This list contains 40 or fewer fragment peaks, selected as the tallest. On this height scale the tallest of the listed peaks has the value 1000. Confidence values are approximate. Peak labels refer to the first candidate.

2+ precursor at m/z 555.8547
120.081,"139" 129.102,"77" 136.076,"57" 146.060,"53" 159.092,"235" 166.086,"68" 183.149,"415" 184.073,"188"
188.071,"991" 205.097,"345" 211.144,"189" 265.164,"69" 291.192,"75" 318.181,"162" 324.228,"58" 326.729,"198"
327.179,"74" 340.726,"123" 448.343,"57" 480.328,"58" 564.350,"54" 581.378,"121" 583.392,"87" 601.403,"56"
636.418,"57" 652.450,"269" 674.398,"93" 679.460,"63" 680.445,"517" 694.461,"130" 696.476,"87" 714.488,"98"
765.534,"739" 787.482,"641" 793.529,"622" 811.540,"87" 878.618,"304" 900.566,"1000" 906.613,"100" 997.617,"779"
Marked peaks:
m/z 159.092: Imm-W
m/z 183.149: a2
m/z 205.097: y1
m/z 211.144: b2
m/z 318.181: y2
m/z 324.228: b3
m/z 480.328: internal PLLR
m/z 581.378: internal PLLRT
m/z 674.398: y5
m/z 680.445: internal PLLRTV
m/z 694.461: b6
m/z 765.534: a7
m/z 787.482: y6
m/z 793.529: b7
m/z 878.618: a8
m/z 900.566: y7
m/z 906.613: b8
m/z 997.617: y8
What it could be: {"LPLLRTVLW": "high"}
Molecular formula: C55H91N13O11
Explained intensity: 68%
Bonds covered: 7 of 8
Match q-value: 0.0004
Protein: Ephrin-A4 (EFNA4, P52798)
Residues: 4-12
Taxon: Homo sapiens
Precursor neutral mass: 1109.695 Da

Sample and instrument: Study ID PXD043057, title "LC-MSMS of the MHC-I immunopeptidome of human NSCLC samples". The analysed material came from Homo sapiens. Conditions of this sample: material: lung tumor tissue; clinical group: non-small cell lung carcinoma; extract: MHC class I immunoprecipitation (W6/32), eluted peptides. The peptides were analyzed without enzymatic digestion. Note that the instrument was orbitrap.